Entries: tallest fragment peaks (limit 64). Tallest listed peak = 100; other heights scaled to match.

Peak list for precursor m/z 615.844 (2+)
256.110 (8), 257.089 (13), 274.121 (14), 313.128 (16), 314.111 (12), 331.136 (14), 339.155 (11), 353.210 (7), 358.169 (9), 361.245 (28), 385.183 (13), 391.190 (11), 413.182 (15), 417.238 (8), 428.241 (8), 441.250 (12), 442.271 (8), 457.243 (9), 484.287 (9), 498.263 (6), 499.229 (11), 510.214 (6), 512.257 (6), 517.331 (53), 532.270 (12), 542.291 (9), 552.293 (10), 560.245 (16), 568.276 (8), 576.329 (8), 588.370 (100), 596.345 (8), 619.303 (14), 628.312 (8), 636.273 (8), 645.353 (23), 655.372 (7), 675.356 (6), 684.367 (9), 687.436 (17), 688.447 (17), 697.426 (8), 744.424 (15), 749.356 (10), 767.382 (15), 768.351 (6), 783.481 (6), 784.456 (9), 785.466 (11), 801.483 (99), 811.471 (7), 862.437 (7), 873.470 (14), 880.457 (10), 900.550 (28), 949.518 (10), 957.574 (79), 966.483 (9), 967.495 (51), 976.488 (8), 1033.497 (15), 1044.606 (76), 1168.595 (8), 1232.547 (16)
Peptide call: WSGVNVAGVTLK (prob. 99%)
Modified residues: none; Formula: C56H91N15O16; Calculated mass: 1229.6768 Da; Share of listed intensity explained: 51%; From protein: L-lactate dehydrogenase C chain (Ldhc, P00342); Cleavage: one end was not made by the enzyme
Fragment ions:
- 256.110: b2-18
- 274.121: b2
- 313.128: b3-18
- 331.136: b3
- 361.245: y3
- 442.271: y9-17^2+
- 517.331: y5
- 588.370: y6
- 687.436: y7
- 783.481: y8-18
- 784.456: y8-17
- 801.483: y8
- 900.550: y9
- 957.574: y10
- 1044.606: y11

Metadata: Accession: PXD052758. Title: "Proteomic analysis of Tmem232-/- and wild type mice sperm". The sample was prepared from Mus musculus. Sample conditions: material: sperm from caudal epididymis; time: 8 weeks old; multiplexed genotypes: Tmem232 knockout and wild type. The protease here was trypsin. Source instrument: timsTOF Pro. These are deconvoluted peaks, so an ion of higher charge, the precursor included, can appear at its 1+ m/z.